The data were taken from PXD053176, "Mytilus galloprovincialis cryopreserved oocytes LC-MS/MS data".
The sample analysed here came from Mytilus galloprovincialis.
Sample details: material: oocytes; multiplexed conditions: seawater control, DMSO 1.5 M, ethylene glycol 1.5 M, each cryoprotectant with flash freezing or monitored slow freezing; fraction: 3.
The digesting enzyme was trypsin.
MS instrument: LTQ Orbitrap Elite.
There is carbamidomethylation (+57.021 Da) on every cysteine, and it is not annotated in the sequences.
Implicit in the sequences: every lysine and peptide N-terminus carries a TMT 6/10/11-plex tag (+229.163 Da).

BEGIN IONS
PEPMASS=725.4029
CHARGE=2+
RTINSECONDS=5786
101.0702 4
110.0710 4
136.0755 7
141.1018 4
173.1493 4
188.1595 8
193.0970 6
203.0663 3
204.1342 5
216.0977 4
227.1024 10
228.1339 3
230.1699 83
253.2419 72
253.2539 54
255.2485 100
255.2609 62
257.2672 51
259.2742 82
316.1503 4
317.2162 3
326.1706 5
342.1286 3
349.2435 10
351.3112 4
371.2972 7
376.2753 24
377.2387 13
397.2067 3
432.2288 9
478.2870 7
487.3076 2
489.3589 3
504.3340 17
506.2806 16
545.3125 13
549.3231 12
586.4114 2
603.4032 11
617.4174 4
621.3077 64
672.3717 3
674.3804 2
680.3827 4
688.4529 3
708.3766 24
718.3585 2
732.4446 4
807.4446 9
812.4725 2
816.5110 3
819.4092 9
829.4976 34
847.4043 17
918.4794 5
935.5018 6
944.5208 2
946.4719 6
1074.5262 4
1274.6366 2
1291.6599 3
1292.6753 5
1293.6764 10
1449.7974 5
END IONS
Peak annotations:
376.2753  y1+ +K
504.3340  y2+ +Q
603.4032  y3+ +V
732.4446  y4+ +E
829.4976  y5+ +P
944.5208  y6+ +D
377.2387  b1+ +F
506.2806  b2+ +E
621.3077  b3+ +D
718.3585  b4+ +P
847.4043  b5+ +E
946.4719  b6+ +V
1074.5262  b7+ +Q
487.3076  y2-NH3+
812.4725  y5-NH3+
349.2435  a1+
478.2870  a2+
819.4092  a5+
918.4794  a6+
1449.7974  precursor+
326.1706  PEV internal
342.1286  EDP internal
101.0702  Q immonium
230.1699  cleaved tag
Suggested sequence: FEDPEVQK, probability 0.99
Mods: only the fixed ones; Molecular formula: C60[13C]8H106N12[15N]2O20; Precursor mass error: -0.3 ppm; Bonds covered: 7 of 7; Species: Mytilus galloprovincialis; Measured neutral mass: 1448.791 Da